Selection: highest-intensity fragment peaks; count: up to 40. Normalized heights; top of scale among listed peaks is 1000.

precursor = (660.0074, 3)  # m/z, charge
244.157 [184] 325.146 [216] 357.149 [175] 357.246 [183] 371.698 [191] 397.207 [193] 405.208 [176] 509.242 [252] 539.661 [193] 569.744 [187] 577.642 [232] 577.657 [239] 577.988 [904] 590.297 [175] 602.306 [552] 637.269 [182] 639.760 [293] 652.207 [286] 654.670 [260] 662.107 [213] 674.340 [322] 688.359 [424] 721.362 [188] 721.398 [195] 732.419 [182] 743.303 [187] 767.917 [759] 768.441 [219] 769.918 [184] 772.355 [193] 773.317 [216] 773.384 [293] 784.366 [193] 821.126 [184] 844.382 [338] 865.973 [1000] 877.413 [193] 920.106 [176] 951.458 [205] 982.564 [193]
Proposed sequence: SC[Carbamidomethyl]PVVQSTHHLFLDLPK - 0.90
Mods: carbamidomethylation on C2 | Monoisotopic mass: 1977.0142 Da | Error: -7.0 ppm | Intensity explained: 21% | Bonds covered: 5 of 16 | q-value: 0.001 | Neutral mass: 1977.000 Da | Order taken from the database: S1-C2, P3-V4, V5-H9, H10-L11, F12-D14, L15-K17
Peaks accounted for:
- y_3, 357.25
- y_6, 732.42
- y_8, 982.56
- y_13 2+, 767.92
- y_15 2+, 865.97

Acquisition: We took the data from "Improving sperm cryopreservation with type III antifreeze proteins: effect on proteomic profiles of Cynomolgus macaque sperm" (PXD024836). Sample details: organism: Macaca fascicularis; material: sperm. The proteins were cleaved with trypsin. Run on timsTOF Pro.